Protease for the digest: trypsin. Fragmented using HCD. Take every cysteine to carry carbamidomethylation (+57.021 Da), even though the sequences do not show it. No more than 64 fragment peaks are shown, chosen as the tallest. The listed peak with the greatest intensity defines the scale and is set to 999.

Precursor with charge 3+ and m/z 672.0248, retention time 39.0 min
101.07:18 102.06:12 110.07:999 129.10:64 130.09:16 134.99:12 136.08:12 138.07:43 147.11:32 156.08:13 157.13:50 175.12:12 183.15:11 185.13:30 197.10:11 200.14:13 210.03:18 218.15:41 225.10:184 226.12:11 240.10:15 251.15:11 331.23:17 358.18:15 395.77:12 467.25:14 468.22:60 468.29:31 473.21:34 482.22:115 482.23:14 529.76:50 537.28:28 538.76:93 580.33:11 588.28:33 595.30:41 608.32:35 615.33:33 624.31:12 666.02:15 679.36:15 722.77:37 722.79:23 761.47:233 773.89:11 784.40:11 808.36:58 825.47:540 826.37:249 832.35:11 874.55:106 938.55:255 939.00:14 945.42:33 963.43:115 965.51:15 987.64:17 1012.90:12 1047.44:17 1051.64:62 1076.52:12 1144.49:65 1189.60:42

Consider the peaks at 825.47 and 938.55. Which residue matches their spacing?
A residue mass of 113.08, that of leucine or isoleucine (L/I), matches the observed gap of 113.08.

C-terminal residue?
Lysine, written K.

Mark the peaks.
147.11: y1; 218.15: y2; 331.23: y3; 468.29: y4; 615.33: y5; 825.47: y7; 938.55: y8; 1051.64: y9; 939.00: y17²⁺; 225.10: b2; 537.28: b5; 624.31: b6; 826.37: b8; 963.43: b9; 482.22: b9²⁺; 1076.52: b10; 538.76: b10²⁺; 1189.60: b11; 595.30: b11²⁺; 773.89: b14²⁺; 129.10: y1-H2O; 130.09: y1-NH3; 200.14: y2-H2O; 761.47: y7-CH4SO; 874.55: y8-CH4SO; 987.64: y9-CH4SO; 808.36: b8-H2O; 945.42: b9-H2O; 473.21: b9-H2O²⁺; 529.76: b10-H2O²⁺; 197.10: a2; 666.02: prec-H2O³⁺; 251.15: int HI; 358.18: int PLM[+15.9949]; 608.32: int PLM[+15.9949]HL; 679.36: int PLM[+15.9949]HLA; 101.07: imm. Q; 110.07: imm. H

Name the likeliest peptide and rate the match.
HSAQLSSDHIIPLM[+15.9949]HLAK
Probability: 0.99
Competing matches: none in contention
Another precursor seems to contribute: LAMEQQWLHGHPHM[+15.9949]HGGHLPSQEDYYSR, 5+, precursor 672.31. Ions: 175.12: y1; 185.13: b2; 588.28: y4; 832.35: y6; 1047.44: y8; 1144.49: y9